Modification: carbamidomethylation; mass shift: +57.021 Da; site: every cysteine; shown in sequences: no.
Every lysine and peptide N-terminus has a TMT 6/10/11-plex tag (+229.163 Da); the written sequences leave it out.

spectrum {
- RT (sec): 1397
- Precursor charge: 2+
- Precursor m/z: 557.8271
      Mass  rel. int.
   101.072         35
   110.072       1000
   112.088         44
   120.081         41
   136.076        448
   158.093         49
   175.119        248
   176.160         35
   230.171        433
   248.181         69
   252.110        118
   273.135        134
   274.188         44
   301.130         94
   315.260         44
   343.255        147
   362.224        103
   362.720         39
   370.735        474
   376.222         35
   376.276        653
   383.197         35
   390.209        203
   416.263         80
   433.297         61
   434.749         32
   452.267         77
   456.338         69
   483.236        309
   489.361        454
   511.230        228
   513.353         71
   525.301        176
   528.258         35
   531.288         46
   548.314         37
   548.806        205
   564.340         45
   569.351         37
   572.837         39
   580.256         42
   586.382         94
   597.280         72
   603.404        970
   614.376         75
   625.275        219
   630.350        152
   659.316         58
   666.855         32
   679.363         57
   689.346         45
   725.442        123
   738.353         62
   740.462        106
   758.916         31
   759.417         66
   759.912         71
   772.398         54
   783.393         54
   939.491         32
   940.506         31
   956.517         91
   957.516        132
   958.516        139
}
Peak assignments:
* 101.072 = immonium Q
* 112.088 = immonium R-NH3
* 158.093 = y1-NH3
* 175.119 = y1
* 230.171 = cleaved tag
* 315.260 = a1
* 343.255 = b1
* 390.209 = y3
* 456.338 = b2
* 513.353 = b3
* 659.316 = y6
* 725.442 = b5
* 772.398 = y7
Matches: {"LIGPDSQR": "good"}
Modified residues: only the fixed ones
Elemental formula: C45[13C]4H84N13[15N]O15
Mass error: +4.6 ppm
Share of listed intensity explained: 17%
Backbone bonds with an ion: 5 of 7
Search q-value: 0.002
Neutral mass: 1113.640 Da
Residues the ladder does not order: P4-D5, S6-Q7

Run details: Sampled organism(s): Rattus norvegicus. Proteins were subjected to digestion with trypsin. For these measurements the instrument was Q Exactive HF and fragmentation was done by HCD.